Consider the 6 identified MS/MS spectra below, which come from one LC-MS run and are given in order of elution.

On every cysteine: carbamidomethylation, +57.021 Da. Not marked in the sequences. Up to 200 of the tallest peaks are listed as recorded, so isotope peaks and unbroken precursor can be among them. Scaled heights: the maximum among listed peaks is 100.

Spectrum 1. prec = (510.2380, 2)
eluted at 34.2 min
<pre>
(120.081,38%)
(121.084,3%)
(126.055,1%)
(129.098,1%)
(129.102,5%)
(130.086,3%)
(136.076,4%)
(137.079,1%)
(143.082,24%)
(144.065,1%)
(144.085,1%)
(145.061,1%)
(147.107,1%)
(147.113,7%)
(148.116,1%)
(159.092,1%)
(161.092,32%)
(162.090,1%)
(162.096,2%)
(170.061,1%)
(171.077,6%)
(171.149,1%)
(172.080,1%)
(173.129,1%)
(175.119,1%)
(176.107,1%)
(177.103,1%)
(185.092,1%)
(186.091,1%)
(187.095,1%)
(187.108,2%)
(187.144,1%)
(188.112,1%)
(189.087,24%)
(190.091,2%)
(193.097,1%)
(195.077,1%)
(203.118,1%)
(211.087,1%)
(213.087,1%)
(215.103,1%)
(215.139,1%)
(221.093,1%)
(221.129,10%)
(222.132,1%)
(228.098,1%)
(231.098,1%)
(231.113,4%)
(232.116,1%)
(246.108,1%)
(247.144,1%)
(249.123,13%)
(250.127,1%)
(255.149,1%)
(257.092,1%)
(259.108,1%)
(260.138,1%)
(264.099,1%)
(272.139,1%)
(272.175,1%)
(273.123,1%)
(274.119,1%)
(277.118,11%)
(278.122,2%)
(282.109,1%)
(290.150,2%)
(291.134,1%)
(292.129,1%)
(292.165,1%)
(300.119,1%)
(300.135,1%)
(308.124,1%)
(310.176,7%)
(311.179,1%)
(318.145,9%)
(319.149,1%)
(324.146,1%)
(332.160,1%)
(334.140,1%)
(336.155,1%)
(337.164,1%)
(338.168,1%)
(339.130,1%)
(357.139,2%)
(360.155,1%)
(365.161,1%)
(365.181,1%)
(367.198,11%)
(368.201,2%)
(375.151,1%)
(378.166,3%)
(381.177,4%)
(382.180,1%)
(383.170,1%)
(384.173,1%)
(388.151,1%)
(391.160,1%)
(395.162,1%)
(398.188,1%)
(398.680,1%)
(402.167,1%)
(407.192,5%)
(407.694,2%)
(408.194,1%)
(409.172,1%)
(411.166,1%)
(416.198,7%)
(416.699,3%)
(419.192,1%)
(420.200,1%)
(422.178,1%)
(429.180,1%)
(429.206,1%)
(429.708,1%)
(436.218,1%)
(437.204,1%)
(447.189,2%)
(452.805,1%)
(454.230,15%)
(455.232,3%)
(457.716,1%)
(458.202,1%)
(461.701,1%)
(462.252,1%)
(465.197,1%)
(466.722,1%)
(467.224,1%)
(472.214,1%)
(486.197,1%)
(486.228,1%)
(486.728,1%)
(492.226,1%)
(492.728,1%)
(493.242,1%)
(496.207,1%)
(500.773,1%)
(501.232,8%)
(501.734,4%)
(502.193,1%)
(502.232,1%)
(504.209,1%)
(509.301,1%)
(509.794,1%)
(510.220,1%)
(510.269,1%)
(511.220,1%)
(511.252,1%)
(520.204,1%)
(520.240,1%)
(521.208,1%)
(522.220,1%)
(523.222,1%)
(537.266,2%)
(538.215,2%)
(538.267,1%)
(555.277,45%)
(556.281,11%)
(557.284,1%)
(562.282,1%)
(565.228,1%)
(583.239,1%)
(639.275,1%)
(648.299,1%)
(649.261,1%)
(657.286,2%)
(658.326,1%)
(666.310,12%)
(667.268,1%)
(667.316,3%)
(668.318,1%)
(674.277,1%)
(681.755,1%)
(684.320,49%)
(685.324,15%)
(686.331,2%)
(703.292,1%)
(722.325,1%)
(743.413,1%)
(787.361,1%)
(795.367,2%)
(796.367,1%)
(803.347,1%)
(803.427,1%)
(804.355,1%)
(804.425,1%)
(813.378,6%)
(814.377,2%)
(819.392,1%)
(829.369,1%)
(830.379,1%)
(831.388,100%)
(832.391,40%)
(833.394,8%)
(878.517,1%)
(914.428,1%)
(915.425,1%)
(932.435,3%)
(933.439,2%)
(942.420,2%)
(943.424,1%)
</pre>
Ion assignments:
mz,ion
147.113,y1
310.176,y2
367.198,y3
454.230,y4
555.277,y5
684.320,y6
831.388,y7
416.198,y7++
932.435,y8
466.722,y8++
189.087,b2
336.155,b3
465.197,b4
129.102,y1-H2O
130.086,y1-NH3
292.165,y2-H2O
436.218,y4-H2O
437.204,y4-NH3
537.266,y5-H2O
666.310,y6-H2O
813.378,y7-H2O
407.192,y7-H2O++
914.428,y8-H2O
457.716,y8-H2O++
171.077,b2-H2O
318.145,b3-H2O
447.189,b4-H2O
161.092,a2
501.232,precursor-H2O++
145.061,internal SG
193.097,internal GY-CO
213.087,internal ET-H2O
221.093,internal GY
221.129,internal TF-CO
228.098,internal TSG-H2O
231.098,internal ET
231.113,internal TF-H2O
246.108,internal TSG
249.123,internal TF
259.108,internal FE-H2O
277.118,internal FE
308.124,internal SGY
360.155,internal TFE-H2O
375.151,internal ETSG
378.166,internal TFE
409.172,internal TSGY
120.081,immonium F
136.076,immonium Y
121.084,immonium F isotope
137.079,immonium Y isotope
148.116,y1 isotope
162.096,a2 isotope
172.080,b2-H2O isotope
190.091,b2 isotope
222.132,internal TF-CO isotope
232.116,internal TF-H2O isotope
250.127,internal TF isotope
278.122,internal FE isotope
311.179,y2 isotope
319.149,b3-H2O isotope
368.201,y3 isotope
407.694,y7-H2O++ isotope
408.194,y7-H2O++ 2nd isotope
416.699,y7++ isotope
455.232,y4 isotope
467.224,y8++ isotope
501.734,precursor-H2O++ isotope
502.232,precursor-H2O++ 2nd isotope
538.267,y5-H2O isotope
556.281,y5 isotope
557.284,y5 2nd isotope
667.316,y6-H2O isotope
668.318,y6-H2O 2nd isotope
685.324,y6 isotope
686.331,y6 2nd isotope
814.377,y7-H2O isotope
832.391,y7 isotope
833.394,y7 2nd isotope
915.425,y8-H2O isotope
933.439,y8 isotope
Candidate peptides:
1. STFETSGYK (firm)
Explained intensity: 84%
Neutral mass: 1018.461 Da
Order not fixed by the main ion series: none

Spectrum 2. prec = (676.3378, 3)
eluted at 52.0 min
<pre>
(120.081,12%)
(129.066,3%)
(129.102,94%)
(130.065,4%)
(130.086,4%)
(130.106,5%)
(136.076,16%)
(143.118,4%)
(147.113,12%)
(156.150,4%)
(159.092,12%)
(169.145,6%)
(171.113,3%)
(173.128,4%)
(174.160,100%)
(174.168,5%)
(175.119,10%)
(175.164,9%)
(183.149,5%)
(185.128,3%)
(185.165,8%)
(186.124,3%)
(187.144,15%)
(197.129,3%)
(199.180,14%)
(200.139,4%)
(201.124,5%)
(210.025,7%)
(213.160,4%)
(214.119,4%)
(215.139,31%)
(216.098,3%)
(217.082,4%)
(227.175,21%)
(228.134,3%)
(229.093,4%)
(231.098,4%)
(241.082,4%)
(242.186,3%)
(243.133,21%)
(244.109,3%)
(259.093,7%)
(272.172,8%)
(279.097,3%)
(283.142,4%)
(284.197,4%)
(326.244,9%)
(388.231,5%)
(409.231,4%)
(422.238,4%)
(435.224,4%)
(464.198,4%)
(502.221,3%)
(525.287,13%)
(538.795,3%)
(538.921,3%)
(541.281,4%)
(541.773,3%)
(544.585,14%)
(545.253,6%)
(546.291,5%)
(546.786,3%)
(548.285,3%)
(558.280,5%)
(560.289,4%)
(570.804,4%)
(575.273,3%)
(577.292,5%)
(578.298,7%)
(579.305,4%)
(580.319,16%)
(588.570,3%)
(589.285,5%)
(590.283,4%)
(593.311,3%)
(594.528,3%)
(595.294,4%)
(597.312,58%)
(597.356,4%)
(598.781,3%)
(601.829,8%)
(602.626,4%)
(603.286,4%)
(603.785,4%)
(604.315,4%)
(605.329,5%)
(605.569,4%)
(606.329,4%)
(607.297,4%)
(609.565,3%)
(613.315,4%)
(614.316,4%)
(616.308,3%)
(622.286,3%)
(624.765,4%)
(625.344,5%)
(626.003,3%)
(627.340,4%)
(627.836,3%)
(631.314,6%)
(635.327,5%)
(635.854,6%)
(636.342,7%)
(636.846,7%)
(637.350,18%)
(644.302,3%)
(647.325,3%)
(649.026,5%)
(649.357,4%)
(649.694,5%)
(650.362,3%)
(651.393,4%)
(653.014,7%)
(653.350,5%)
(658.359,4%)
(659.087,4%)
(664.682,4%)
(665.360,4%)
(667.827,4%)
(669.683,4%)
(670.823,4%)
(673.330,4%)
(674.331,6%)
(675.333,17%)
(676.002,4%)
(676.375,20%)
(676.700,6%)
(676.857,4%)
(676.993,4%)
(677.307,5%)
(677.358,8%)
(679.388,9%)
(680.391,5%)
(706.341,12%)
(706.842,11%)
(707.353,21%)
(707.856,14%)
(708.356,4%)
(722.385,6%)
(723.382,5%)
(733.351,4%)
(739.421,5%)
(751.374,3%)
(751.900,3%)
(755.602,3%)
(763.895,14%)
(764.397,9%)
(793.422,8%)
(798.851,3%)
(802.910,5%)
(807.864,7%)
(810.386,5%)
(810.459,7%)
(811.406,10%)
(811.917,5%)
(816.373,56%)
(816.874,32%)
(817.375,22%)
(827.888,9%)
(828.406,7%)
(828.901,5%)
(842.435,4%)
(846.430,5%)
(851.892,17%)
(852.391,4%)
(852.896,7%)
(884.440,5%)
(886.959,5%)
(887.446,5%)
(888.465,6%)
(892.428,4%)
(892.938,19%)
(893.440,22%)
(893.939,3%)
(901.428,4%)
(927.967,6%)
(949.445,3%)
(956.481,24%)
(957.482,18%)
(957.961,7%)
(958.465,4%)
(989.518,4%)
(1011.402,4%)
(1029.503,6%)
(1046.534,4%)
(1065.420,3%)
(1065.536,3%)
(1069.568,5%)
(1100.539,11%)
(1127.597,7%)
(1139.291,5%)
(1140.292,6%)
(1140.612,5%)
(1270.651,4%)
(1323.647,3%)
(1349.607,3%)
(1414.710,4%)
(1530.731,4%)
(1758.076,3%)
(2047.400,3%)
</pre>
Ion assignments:
mz,ion
147.113,y1
422.238,y3
665.360,y5
722.385,y6
793.422,y7
956.481,y8
1069.568,y9
1140.612,y10
570.804,y10++
635.327,y11++
707.353,y13++
763.895,y14++
892.938,y16++
243.133,b2
129.102,y1-H2O
130.086,y1-NH3
215.139,a2
120.081,immonium F
136.076,immonium Y
130.106,y1-H2O isotope
707.856,y13++ isotope
708.356,y13++ 2nd isotope
723.382,y6 isotope
764.397,y14++ isotope
893.440,y16++ isotope
893.939,y16++ 2nd isotope
957.482,y8 isotope
Candidate peptides:
1. IEEELGSEAIYAGKDFQK (firm)
Explained intensity: 25%
Neutral mass: 2025.992 Da
Order not fixed by the main ion series: I1-E2, G6-S7, K14-D15, F16-Q17

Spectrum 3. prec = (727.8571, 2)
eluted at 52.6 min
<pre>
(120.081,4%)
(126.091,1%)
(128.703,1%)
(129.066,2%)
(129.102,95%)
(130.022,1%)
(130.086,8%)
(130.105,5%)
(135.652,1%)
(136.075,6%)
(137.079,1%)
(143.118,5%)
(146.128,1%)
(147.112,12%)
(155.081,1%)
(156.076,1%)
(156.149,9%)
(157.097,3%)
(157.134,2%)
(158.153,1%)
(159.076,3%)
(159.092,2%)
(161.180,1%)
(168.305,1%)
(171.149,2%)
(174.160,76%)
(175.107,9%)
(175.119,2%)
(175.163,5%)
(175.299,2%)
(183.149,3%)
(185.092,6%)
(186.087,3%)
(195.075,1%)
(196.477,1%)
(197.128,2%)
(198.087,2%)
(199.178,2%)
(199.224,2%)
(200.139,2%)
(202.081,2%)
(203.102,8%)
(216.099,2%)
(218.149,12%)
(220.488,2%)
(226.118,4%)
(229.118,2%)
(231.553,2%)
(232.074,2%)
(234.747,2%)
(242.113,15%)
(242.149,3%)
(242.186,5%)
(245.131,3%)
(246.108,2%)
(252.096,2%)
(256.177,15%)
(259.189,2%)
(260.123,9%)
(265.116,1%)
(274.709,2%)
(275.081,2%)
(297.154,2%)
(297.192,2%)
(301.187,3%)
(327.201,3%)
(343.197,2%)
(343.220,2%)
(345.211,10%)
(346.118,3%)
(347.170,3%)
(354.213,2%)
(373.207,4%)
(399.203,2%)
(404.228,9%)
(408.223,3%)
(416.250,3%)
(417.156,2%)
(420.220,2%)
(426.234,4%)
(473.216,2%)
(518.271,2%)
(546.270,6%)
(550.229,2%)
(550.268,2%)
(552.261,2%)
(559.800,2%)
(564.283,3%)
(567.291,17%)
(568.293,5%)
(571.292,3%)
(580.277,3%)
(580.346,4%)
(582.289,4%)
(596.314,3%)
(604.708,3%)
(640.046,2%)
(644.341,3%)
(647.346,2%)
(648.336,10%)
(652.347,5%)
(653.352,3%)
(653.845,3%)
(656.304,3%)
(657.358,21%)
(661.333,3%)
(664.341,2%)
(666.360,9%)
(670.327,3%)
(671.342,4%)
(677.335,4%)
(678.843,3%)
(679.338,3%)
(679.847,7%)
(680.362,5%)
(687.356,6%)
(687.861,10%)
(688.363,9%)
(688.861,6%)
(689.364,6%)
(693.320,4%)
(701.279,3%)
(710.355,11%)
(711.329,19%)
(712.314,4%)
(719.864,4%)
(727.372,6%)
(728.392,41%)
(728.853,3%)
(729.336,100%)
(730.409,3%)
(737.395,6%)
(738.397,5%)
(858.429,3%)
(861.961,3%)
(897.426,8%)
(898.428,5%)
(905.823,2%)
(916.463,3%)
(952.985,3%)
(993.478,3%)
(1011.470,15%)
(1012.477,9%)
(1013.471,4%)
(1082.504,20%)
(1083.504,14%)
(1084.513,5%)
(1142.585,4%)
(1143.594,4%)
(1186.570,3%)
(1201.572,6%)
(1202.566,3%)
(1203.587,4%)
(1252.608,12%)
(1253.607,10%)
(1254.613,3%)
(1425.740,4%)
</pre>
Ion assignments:
mz,ion
147.112,y1
218.149,y2
404.228,y3
567.291,y4
666.360,y5
737.395,y6
897.426,y7
1011.470,y8
1082.504,y9
1252.608,y11
677.335,y12++
203.102,b2
260.123,b3
373.207,b4
129.102,y1-H2O
130.086,y1-NH3
200.139,y2-H2O
550.268,y4-NH3
185.092,b2-H2O
242.113,b3-H2O
426.234,b5-H2O
175.107,a2
345.211,a4
242.149,internal GLA
343.197,internal TGLA
346.118,internal ANC
417.156,internal ANCA
136.075,immonium Y
159.092,immonium W
130.105,y1-H2O isotope
137.079,immonium Y isotope
568.293,y4 isotope
738.397,y6 isotope
898.428,y7 isotope
1012.477,y8 isotope
1013.471,y8 2nd isotope
1083.504,y9 isotope
1084.513,y9 2nd isotope
1253.607,y11 isotope
1254.613,y11 2nd isotope
Candidate peptides:
1. TTGLANCAVYWAK (firm)
Explained intensity: 38%
Neutral mass: 1453.700 Da
Order not fixed by the main ion series: none

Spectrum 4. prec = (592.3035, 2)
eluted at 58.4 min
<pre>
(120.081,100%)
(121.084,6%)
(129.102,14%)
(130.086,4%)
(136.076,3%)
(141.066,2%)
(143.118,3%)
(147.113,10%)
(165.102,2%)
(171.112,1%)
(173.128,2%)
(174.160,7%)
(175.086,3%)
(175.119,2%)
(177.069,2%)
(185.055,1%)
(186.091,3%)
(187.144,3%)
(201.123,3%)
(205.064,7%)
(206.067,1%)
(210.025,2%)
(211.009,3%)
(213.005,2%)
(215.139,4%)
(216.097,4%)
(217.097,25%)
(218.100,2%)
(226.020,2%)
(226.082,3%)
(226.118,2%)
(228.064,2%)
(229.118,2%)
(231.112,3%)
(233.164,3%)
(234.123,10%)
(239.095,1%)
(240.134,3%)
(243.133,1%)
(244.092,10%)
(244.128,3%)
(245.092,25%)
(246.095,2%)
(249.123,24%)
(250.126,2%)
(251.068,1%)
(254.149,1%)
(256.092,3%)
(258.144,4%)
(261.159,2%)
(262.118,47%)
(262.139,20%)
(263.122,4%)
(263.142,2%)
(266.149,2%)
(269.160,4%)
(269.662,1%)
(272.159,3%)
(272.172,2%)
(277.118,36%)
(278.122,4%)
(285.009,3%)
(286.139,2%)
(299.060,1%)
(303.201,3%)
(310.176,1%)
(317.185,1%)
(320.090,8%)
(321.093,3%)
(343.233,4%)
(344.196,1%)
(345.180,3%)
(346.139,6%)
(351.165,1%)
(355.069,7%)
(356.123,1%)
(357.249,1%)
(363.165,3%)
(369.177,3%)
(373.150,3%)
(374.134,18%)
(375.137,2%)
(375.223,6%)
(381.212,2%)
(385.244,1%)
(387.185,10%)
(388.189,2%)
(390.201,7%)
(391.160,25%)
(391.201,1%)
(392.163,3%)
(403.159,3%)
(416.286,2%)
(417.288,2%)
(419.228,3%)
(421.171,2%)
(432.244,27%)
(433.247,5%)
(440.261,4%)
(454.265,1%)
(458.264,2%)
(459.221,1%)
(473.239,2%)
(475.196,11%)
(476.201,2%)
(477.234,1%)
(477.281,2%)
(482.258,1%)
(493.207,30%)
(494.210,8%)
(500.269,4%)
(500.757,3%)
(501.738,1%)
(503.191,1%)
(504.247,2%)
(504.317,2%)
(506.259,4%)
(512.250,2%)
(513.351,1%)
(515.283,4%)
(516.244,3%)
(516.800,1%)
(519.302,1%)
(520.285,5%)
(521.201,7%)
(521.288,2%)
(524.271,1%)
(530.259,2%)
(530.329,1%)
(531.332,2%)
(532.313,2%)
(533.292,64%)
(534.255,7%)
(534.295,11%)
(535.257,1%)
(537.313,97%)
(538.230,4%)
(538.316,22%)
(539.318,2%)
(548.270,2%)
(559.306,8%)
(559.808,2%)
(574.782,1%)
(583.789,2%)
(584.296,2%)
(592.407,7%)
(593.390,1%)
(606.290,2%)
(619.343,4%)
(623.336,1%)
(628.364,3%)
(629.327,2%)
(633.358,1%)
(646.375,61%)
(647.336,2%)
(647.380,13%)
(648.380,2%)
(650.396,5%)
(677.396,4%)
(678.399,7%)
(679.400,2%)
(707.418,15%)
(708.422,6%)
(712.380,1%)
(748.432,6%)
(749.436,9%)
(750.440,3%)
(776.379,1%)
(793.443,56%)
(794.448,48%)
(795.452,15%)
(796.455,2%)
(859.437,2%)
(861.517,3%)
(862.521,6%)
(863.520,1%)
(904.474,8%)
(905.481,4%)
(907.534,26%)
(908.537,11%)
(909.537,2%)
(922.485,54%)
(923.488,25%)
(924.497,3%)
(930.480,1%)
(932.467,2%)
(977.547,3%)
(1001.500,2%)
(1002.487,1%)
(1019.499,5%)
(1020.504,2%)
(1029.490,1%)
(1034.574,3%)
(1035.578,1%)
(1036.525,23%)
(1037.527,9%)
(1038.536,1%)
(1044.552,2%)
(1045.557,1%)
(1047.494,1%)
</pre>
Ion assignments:
mz,ion
147.113,y1
262.139,y2
375.223,y3
432.244,y4
533.292,y5
646.375,y6
793.443,y7
922.485,y8
1036.525,y9
262.118,b2
391.160,b3
538.230,b4
129.102,y1-H2O
130.086,y1-NH3
244.128,y2-H2O
515.283,y5-H2O
258.144,y5-H2O++
628.364,y6-H2O
904.474,y8-H2O
245.092,b2-NH3
373.150,b3-H2O
374.134,b3-NH3
521.201,b4-NH3
234.123,a2
363.165,a3
583.789,precursor-NH3++
143.118,internal GL-CO
171.112,internal GL
187.144,internal IT-CO
201.123,internal LD-CO
215.139,internal IT
216.097,internal NE-CO
226.082,internal NE-H2O
229.118,internal LD
233.164,internal FI-CO
244.092,internal NE
249.123,internal EF-CO
254.149,internal ITG-H2O
261.159,internal FI
272.159,internal ITG
277.118,internal EF
286.139,internal GLD
385.244,internal ITGL
387.185,internal TGLD
390.201,internal EFI
419.228,internal FITG
504.247,internal NEFI
120.081,immonium F
121.084,immonium F isotope
246.095,b2-NH3 isotope
250.126,internal EF-CO isotope
263.122,b2 isotope
263.142,y2 isotope
278.122,internal EF isotope
375.137,b3-NH3 isotope
388.189,internal TGLD isotope
391.201,internal EFI isotope
392.163,b3 isotope
433.247,y4 isotope
534.295,y5 isotope
584.296,precursor-NH3++ isotope
647.380,y6 isotope
648.380,y6 2nd isotope
794.448,y7 isotope
795.452,y7 2nd isotope
796.455,y7 3rd isotope
905.481,y8-H2O isotope
923.488,y8 isotope
924.497,y8 2nd isotope
1037.527,y9 isotope
1038.536,y9 2nd isotope
Candidate peptides:
1. FNEFITGLDK (firm)
Explained intensity: 62%
Neutral mass: 1182.592 Da
Order not fixed by the main ion series: none

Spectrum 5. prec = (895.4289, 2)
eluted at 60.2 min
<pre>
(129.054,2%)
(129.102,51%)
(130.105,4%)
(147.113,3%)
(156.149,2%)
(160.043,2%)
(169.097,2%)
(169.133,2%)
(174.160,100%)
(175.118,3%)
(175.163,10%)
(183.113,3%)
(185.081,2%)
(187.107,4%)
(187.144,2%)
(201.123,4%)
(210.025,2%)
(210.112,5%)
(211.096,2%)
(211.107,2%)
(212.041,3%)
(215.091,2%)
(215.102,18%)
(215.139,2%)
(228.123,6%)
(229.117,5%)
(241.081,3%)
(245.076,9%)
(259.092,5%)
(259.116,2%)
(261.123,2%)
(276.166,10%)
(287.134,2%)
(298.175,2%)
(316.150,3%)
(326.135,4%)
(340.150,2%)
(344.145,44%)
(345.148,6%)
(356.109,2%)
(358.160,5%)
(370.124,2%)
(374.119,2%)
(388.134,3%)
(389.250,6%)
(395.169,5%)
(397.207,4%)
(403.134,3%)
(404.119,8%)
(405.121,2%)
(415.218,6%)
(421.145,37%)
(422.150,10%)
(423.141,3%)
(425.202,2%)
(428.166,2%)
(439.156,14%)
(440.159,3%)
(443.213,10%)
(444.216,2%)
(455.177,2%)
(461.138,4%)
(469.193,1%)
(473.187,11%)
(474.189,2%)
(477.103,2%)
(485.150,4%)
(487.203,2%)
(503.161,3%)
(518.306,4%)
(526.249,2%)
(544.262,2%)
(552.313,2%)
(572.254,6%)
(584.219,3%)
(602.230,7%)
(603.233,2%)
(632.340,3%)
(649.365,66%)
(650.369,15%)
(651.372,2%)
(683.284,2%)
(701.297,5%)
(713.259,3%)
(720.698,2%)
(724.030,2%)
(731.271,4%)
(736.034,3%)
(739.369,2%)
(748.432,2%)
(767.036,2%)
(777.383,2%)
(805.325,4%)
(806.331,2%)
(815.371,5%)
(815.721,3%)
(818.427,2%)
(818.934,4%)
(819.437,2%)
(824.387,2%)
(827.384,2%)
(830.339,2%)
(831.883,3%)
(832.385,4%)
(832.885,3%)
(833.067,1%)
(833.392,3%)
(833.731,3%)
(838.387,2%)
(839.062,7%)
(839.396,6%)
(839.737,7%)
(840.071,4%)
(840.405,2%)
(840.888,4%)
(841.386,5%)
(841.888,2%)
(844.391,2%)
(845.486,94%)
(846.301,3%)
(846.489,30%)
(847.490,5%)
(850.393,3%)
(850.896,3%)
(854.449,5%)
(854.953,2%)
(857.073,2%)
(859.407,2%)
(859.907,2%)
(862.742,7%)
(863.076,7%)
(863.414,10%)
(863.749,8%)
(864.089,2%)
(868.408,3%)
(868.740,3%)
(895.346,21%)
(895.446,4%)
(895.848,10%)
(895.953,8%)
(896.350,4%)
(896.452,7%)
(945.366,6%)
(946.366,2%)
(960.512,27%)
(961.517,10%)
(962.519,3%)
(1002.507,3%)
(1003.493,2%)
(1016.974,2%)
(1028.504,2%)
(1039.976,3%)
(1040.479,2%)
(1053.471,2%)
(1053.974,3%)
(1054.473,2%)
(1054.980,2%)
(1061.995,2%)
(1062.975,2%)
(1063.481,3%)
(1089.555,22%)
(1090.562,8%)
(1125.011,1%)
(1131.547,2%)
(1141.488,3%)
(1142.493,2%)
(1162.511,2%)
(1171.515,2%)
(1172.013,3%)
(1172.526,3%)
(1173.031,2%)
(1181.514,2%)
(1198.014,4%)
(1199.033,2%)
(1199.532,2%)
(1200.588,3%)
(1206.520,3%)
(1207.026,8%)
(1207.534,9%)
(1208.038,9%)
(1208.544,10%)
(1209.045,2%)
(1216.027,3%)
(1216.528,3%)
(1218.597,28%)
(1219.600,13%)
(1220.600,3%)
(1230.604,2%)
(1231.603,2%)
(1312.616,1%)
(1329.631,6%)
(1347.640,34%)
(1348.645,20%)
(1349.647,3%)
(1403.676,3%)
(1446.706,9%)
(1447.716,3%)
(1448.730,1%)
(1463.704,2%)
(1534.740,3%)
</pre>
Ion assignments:
mz,ion
175.118,y1
276.166,y2
389.250,y3
552.313,y4
649.365,y5
748.432,y6
845.486,y7
960.512,y8
1089.555,y9
1218.597,y10
1347.640,y11
1446.706,y12
215.102,b2
344.145,b3
443.213,b4
572.254,b5
701.297,b6
830.339,b7
945.366,b8
1141.488,b10
632.340,y5-NH3
1200.588,y10-H2O
1329.631,y11-H2O
326.135,b3-H2O
425.202,b4-H2O
683.284,b6-H2O
187.107,a2
316.150,a3
415.218,a4
544.262,a5
187.144,internal IT-CO
201.123,internal EV-CO
211.107,internal EV-H2O
215.139,internal IT
229.117,internal EV
241.081,internal EE-H2O
245.076,internal DE
259.092,internal EE
261.123,internal PY
340.150,internal EVE-H2O
356.109,internal EED-H2O
358.160,internal EVE
370.124,internal EEE-H2O
374.119,internal EED
388.134,internal EEE
473.187,internal DEVE
487.203,internal EVEE
503.161,internal EEED
345.148,b3 isotope
444.216,b4 isotope
474.189,internal DEVE isotope
650.369,y5 isotope
651.372,y5 2nd isotope
846.489,y7 isotope
847.490,y7 2nd isotope
946.366,b8 isotope
961.517,y8 isotope
962.519,y8 2nd isotope
1090.562,y9 isotope
1142.493,b10 isotope
1219.600,y10 isotope
1220.600,y10 2nd isotope
1348.645,y11 isotope
1349.647,y11 2nd isotope
1447.716,y12 isotope
1448.730,y12 2nd isotope
Candidate peptides:
1. VDEVEEEDPVPYITR (firm)
Explained intensity: 49%
Neutral mass: 1788.843 Da
Order not fixed by the main ion series: V1-D2

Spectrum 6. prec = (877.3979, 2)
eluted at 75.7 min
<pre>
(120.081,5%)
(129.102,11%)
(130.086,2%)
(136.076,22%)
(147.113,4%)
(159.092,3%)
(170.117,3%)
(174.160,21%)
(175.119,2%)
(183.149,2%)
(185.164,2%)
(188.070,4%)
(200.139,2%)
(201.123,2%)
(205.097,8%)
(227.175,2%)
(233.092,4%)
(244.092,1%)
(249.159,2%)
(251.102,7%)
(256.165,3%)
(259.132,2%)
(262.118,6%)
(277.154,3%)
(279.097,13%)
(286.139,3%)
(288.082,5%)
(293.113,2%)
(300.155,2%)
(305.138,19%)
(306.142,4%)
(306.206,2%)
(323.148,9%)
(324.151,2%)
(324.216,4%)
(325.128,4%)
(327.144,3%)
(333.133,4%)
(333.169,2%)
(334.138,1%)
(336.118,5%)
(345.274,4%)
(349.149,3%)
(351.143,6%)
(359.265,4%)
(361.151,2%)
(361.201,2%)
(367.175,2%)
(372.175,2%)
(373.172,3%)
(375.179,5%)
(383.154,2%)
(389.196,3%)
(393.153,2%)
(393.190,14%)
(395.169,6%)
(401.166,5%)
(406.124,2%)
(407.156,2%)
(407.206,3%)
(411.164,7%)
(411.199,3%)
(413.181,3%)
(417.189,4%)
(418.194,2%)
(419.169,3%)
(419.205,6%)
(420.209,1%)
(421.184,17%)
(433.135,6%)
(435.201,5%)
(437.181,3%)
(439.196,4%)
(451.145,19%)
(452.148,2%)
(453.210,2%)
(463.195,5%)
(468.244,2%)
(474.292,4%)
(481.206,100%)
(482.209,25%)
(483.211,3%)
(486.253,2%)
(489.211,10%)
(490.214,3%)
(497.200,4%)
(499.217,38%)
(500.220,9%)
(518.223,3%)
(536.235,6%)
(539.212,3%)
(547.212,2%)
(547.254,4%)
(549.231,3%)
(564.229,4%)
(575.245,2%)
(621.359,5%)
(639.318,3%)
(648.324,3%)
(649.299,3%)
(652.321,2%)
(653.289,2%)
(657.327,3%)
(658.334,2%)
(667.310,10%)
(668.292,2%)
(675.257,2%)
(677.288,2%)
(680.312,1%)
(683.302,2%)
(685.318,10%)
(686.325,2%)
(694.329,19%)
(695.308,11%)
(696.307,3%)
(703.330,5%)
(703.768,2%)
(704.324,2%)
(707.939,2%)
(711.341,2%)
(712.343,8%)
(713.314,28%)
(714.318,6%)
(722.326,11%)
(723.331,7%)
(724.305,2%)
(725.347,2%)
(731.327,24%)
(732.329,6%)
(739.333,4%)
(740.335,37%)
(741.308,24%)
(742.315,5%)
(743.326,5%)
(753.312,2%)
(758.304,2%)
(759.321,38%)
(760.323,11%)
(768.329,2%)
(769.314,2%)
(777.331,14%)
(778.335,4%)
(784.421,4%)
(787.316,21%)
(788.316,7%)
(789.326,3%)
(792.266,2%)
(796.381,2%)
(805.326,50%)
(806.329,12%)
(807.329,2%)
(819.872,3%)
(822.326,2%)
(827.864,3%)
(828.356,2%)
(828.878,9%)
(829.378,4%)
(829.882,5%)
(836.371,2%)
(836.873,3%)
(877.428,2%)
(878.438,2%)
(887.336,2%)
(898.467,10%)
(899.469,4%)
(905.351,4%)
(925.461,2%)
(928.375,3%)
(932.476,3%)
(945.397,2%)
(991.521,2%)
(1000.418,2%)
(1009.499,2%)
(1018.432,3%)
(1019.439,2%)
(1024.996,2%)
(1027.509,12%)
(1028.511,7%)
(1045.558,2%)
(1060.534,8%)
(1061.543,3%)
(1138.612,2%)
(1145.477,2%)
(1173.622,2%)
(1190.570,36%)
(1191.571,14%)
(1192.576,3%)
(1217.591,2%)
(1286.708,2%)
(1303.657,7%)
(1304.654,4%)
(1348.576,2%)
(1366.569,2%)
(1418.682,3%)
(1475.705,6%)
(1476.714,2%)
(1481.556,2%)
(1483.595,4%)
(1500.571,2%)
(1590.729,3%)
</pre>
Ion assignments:
mz,ion
147.113,y1
359.265,y3
474.292,y4
621.359,y5
784.421,y6
898.467,y7
1027.509,y8
1190.570,y9
1303.657,y10
1418.682,y11
1475.705,y12
1590.729,y13
279.097,b2
336.118,b3
451.145,b4
564.229,b5
129.102,y1-H2O
130.086,y1-NH3
1009.499,y8-H2O
433.135,b4-H2O
251.102,a2
536.235,a5
120.081,immonium F
136.076,immonium Y
452.148,b4 isotope
899.469,y7 isotope
1028.511,y8 isotope
1191.571,y9 isotope
1192.576,y9 2nd isotope
1304.654,y10 isotope
1476.714,y12 isotope
Candidate peptides:
1. YDGDIYENYFDLVK (firm)
Explained intensity: 19%
Neutral mass: 1752.781 Da
Order not fixed by the main ion series: L12-V13
Probably co-isolated: IGPAEILPFDINPTTR [z=2] - y1 175.119, b5 468.244, y9 1060.534, y10 1173.622, y11 1286.708

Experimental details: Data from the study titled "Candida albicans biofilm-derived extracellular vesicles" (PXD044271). Organism: Candida albicans. The protease used was trypsin. Data were collected on Q Exactive HF.